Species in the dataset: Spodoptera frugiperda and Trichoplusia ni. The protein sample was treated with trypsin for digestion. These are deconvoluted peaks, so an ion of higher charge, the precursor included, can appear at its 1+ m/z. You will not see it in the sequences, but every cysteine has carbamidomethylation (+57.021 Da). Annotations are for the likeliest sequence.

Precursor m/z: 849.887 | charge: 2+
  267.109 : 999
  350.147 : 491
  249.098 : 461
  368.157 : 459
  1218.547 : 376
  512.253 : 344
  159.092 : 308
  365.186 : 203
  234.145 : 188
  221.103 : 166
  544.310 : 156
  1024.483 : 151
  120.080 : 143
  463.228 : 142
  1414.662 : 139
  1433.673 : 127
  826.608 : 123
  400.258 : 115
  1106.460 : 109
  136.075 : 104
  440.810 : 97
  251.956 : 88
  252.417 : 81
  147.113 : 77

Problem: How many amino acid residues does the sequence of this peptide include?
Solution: Length: 14 residues.

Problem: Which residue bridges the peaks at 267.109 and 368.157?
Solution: The gap is 101.048, which matches threonine (T), residue mass 101.048.

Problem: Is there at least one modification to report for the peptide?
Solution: Modifications to report: none.

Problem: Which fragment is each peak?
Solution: 147.113 = y1 +K, 234.145 = y2 +S, 365.186 = y3 +M, 512.253 = y4 +F, 1218.547 = y10, 267.109 = b2 +EH, 368.157 = b3 +T, 1414.662 = y12-H2O, 249.098 = b2-H2O, 350.147 = b3-H2O, 463.228 = b4-H2O, 120.080 = imm(F), 136.075 = imm(Y)

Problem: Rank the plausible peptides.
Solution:
- EHTILDDAEYFMSK - confident, 99%